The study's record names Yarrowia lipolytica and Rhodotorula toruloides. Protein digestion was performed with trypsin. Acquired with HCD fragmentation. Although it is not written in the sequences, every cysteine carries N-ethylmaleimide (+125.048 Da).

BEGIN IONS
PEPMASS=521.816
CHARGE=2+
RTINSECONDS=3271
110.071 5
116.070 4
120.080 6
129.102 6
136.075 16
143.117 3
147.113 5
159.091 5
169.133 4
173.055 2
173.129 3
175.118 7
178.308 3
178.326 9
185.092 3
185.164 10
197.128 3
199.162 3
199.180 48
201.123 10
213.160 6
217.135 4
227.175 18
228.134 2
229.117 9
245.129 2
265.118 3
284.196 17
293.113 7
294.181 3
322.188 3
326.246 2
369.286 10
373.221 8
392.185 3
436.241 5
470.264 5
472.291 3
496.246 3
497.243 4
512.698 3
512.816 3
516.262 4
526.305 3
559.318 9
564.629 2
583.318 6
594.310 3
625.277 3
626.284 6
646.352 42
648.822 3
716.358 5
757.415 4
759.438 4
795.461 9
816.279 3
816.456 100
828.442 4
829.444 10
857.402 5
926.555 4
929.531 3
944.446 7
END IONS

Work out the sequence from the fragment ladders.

The precursor appears at m/z 521.816 with charge 2+; its neutral mass is 1041.617 Da.

From a start of water plus a proton (19.018), the y ions read from the C-terminal end:
y1 175.118: +156.100 = R
y3 373.221: +198.103 = a gap that could be P + T
y4 472.291: +99.070 = V
y5 559.318: +87.027 = S
y6 646.352: +87.034 = S
y7 759.438: +113.086 = L/I
y8 816.456: +57.018 = G
y9 929.531: +113.075 = L/I
End of the y ladder to MH+: 113.09 = L/I

b ladder, starting at 1.007 for a proton, read from the N-terminus:
b2 227.175: +226.168 = a mass that would fit L/I + L/I
b3 284.196: +57.021 = G

These steps get as far as LLGLSSV{198.103}R, leaving the gaps open. L = Leu or Ile.

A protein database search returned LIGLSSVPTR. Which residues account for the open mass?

198.103 Da is PT, whose residues add up to 198.100.
The whole peptide comes to 1041.618 Da, against 1041.617 measured.

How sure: near certain, 99%
Matched peaks:
- 169.133: VP-CO internal
- 173.129: LS-CO internal
- 175.118: y1
- 197.128: VP internal
- 199.180: a2
- 201.123: LS internal
- 227.175: b2
- 284.196: b3
- 373.221: y3
- 472.291: y4
- 559.318: y5
- 646.352: y6
- 759.438: y7
- 816.456: y8
- 929.531: y9